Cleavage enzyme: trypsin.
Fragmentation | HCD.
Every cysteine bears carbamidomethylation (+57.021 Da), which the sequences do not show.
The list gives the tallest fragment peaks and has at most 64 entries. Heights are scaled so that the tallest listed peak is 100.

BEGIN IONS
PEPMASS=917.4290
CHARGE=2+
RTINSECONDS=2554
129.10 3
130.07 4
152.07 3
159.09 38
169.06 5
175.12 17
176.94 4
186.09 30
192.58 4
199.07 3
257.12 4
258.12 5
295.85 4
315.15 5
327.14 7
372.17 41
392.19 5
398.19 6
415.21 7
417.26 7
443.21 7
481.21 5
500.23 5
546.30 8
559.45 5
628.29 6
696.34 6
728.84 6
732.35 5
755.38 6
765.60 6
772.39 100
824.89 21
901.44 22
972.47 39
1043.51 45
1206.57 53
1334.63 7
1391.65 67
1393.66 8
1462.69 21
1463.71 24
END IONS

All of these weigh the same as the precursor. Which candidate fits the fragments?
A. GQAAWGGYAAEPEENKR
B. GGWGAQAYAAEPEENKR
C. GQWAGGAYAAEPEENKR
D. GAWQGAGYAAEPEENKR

Final answer: C, GQWAGGAYAAEPEENKR. Matched b and y ions: 12 for A, 9 for B, 18 for C and 15 for D.

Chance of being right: 99%
Peak annotations: 175.12 y1 +R, 417.26 y3 +NK, 546.30 y4 +E, 772.39 y6 +PE, 901.44 y7 +E, 972.47 y8 +A, 1043.51 y9 +A, 1206.57 y10 +Y, 1334.63 y12 +GA, 1391.65 y13 +G, 696.34 y13++, 1462.69 y14 +A, 824.89 y15++ +W, 186.09 b2 +GQ, 372.17 b3 +W, 443.21 b4 +A, 500.23 b5 +G, 628.29 b7 +GA, 755.38 y6-NH3, 169.06 b2-NH3, 415.21 a4, 257.12 AGGA internal, 258.12 WA internal, 315.15 QW internal, 159.09 Imm-W